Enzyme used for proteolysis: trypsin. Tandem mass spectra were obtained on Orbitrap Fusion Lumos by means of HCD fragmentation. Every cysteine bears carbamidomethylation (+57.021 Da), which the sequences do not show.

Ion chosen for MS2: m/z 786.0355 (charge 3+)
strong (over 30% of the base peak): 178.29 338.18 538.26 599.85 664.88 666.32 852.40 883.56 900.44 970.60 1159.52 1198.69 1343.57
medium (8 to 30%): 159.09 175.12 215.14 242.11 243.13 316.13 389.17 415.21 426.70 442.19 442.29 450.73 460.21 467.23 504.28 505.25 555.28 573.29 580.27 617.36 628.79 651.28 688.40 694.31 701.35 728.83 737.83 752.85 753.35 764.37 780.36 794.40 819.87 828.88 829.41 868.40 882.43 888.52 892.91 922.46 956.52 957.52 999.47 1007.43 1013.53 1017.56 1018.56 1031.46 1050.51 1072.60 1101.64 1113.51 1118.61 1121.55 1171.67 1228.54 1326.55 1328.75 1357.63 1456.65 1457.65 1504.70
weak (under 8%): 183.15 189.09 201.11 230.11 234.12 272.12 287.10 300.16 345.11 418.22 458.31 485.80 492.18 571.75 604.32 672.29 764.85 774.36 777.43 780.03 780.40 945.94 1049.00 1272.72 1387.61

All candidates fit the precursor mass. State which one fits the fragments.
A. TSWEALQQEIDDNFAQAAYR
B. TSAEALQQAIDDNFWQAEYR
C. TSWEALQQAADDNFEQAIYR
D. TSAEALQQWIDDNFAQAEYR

Option: B; peptide: TSAEALQQAIDDNFWQAEYR. b and y ions that find a matching peak: 3 for A, 25 for B, 3 for C and 14 for D.

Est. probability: 0.99
Peak identities: 159.09 -> imm. W, 175.12 -> y1, 189.09 -> b2, 242.11 -> b3-18, 272.12 -> internal AEA, 300.16 -> internal AID, 338.18 -> y2, 345.11 -> internal DDN, 389.17 -> b4, 426.70 -> y6(2+), 442.19 -> b5-18, 460.21 -> b5, 467.23 -> y3, 492.18 -> internal DDNF, 538.26 -> y4, 555.28 -> b6-18, 573.29 -> b6, 666.32 -> y5, 672.29 -> y10(2+), 701.35 -> b7, 728.83 -> y11(2+), 780.03 -> prec-18(3+), 780.36 -> prec-17(3+), 819.87 -> y13-17(2+), 829.41 -> b8, 852.40 -> y6, 882.43 -> b9-18, 900.44 -> b9, 999.47 -> y7, 1013.53 -> b10, 1049.00 -> y17(2+), 1113.51 -> y8, 1228.54 -> y9, 1326.55 -> y10-17, 1343.57 -> y10, 1357.63 -> b13, 1456.65 -> y11, 1457.65 -> y11 isotope, 1504.70 -> b14